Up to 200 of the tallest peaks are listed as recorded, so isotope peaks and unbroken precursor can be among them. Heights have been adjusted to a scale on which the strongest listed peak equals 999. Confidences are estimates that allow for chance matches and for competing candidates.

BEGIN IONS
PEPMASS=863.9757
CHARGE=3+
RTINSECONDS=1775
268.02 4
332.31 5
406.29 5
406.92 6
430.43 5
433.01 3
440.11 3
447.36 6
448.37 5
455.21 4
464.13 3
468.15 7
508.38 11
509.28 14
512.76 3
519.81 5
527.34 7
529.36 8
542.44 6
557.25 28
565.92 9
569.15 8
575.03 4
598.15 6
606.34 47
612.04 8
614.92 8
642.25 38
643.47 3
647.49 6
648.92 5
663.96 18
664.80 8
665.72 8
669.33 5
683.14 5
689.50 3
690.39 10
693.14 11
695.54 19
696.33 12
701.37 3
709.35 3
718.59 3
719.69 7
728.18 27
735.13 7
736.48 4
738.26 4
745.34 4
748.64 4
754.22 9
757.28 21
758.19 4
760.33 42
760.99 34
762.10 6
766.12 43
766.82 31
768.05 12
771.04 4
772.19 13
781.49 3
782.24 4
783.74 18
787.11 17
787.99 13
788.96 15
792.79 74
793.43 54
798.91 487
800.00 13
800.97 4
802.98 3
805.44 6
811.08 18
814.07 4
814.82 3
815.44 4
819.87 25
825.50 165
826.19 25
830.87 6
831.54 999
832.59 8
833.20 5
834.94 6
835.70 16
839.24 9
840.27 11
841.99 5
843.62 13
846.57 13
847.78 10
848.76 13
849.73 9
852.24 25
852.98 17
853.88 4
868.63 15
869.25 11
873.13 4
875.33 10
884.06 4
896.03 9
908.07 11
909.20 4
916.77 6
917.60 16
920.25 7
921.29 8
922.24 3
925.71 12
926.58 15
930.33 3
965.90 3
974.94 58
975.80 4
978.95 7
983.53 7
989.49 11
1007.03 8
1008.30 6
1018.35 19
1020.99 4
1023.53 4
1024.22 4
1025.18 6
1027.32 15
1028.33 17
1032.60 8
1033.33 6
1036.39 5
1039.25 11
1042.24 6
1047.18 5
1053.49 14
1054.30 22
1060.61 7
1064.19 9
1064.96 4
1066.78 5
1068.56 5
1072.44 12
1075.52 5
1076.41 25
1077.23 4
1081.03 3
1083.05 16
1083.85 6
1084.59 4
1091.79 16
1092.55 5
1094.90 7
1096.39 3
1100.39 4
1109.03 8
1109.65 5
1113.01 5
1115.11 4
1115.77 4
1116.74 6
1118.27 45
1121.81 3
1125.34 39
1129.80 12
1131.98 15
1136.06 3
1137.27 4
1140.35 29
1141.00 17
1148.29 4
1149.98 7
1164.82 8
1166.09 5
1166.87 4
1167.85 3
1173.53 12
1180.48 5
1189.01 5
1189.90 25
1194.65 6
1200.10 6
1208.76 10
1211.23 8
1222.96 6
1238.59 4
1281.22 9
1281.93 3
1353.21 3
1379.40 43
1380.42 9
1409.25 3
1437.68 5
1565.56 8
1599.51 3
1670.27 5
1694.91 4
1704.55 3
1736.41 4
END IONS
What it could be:
1. IVKGEDDYY[Phospho]TDGEES[Phospho]S[Phospho]DDGKK, 60%
2. IVKGEDDYYT[Phospho]DGEES[Phospho]S[Phospho]DDGKK, 25%
3. IVKGEDDY[Phospho]YTDGEES[Phospho]S[Phospho]DDGKK, 15%
Species: Mus musculus
Peak annotations, assuming the first:
precursor-H3PO4+++: 831.54
y15++: 974.94
y19+++: 793.43
y10++: 606.34
b11: 1379.40
y18++: 1125.34
b6: 642.25
y19-H3PO4++: 1140.35
y10-H3PO4++: 557.25
y18-H3PO4++: 1076.41
b7: 757.28
b11 iso1: 1380.42
b7 iso1: 758.19

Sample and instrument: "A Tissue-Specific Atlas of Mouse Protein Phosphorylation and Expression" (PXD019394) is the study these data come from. Taxon: Mus musculus. The sample: run type: fraction series; material: testis; extract: phosphopeptides, SCX-IMAC enrichment; fraction: 10. The proteins were cleaved with trypsin. Precursors were fragmented using CID; instrument: LTQ Orbitrap. Fragment tolerance: 0.5 m/z.